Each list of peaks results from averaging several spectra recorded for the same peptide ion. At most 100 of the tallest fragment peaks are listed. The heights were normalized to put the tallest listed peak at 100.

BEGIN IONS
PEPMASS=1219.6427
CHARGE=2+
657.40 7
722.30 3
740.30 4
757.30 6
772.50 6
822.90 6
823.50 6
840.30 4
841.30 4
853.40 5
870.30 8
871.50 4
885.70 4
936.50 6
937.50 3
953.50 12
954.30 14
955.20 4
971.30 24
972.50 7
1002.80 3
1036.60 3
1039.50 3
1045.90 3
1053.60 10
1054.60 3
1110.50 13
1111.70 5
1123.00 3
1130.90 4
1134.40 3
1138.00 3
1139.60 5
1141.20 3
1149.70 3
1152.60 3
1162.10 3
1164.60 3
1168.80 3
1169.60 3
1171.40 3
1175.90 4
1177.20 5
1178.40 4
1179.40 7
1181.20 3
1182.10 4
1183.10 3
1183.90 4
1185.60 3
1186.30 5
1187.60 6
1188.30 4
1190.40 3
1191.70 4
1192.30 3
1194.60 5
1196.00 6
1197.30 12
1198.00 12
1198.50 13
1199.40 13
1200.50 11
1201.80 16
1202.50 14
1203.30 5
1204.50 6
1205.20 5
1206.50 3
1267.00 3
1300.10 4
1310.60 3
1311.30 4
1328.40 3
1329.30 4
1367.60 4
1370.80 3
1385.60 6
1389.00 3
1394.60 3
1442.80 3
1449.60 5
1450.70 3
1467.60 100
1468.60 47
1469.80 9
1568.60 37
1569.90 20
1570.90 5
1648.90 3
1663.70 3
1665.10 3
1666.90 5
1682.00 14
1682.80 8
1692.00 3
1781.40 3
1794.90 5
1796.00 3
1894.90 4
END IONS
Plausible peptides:
  AMNLDVLLTPM[+15.9949]LGPALDLNTPGR	0.99
Modified residues: oxidation on M11; Elemental formula: C106H180N28O33S2; Matched intensity: 52%; Cleavages seen: 9 of 22; Taxon: Rattus norvegicus; Stretches of unproven order: A1-V6, P10-L12, P14-L16, N19-R23
Peak annotations: 657.40 y6, 740.30 b7-NH3, 757.30 b7, 772.50 y7, 853.40 b8-NH3, 870.30 b8, 953.50 b9-H2O, 954.30 b9-NH3, 955.20 b9-NH3 isotope, 971.30 b9, 1053.60 y10, 1054.60 y10 isotope, 1110.50 y11, 1111.70 y11 isotope, 1198.50 b11-NH3, 1310.60 b12-H2O, 1367.60 b13-H2O, 1385.60 b13, 1449.60 y14-H2O, 1467.60 y14, 1468.60 y14 isotope, 1568.60 y15, 1648.90 b16-H2O, 1666.90 b16, 1682.00 y16, 1682.80 y16 isotope, 1794.90 y17, 1796.00 y17 isotope, 1894.90 b18

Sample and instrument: This sample is of Rattus norvegicus origin. The data were collected using CID fragmentation. Low-resolution MS/MS; allow 0.5 m/z on fragment masses.